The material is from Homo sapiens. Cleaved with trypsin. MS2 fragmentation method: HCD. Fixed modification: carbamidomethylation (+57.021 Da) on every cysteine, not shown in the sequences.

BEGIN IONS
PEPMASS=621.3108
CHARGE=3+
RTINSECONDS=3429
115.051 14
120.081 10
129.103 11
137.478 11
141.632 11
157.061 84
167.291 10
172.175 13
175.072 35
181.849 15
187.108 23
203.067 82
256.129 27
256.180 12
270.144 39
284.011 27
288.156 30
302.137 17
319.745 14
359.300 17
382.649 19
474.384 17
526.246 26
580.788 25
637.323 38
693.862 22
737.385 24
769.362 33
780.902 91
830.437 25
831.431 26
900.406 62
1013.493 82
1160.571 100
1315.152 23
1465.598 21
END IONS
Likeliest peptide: SDVSSLIFLMKDYMGR, very strong
PTMs: none | Molecular formula: C82H132N20O25S2 | Explained intensity: 69% | Backbone bonds with an ion: 10 of 15 | Protein: CASP8 and FADD-like apoptosis regulator (CFLAR, O15519) | Position in protein: 107-122 | Species: Homo sapiens | Order not shown by the fragments: S1-D2, K11-D12, Y13-R16
Fragment ions: 120.081 (F immonium), 175.072 (a2), 187.108 (int VS), 203.067 (b2), 270.144 (int SSL-H2O), 288.156 (int SSL), 302.137 (b3), 526.246 (y4), 580.788 (y9 2+), 637.323 (y10 2+), 693.862 (y11 2+), 737.385 (y12 2+), 769.362 (y6), 780.902 (y13 2+), 830.437 (y14 2+), 831.431 (b8-H2O), 900.406 (y7), 1013.493 (y8), 1160.571 (y9)